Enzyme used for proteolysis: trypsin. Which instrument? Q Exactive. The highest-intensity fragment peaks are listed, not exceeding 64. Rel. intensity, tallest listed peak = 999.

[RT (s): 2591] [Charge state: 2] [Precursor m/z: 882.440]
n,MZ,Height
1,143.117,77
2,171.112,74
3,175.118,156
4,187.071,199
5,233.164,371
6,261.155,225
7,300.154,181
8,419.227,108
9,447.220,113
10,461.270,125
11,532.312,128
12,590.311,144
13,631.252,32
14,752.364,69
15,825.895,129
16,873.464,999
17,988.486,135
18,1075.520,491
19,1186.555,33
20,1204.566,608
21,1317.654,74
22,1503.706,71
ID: LFEGIESDPSVETVNK, high
Modified residues: none
Neutral mass: 1762.865 Da
What each peak is:
ion	m/z
internal-GI-CO	143.117
internal-GI	171.112
internal-EG	187.071
a2	233.164
b2	261.155
internal-EGI	300.154
a4	419.227
b4	447.220
y4	461.270
y5	590.311
y14 2+	752.364
y15 2+	825.895
y8	873.464
y9	988.486
y10	1075.520
y11-H2O	1186.555
y11	1204.566
y12	1317.654
b14	1503.706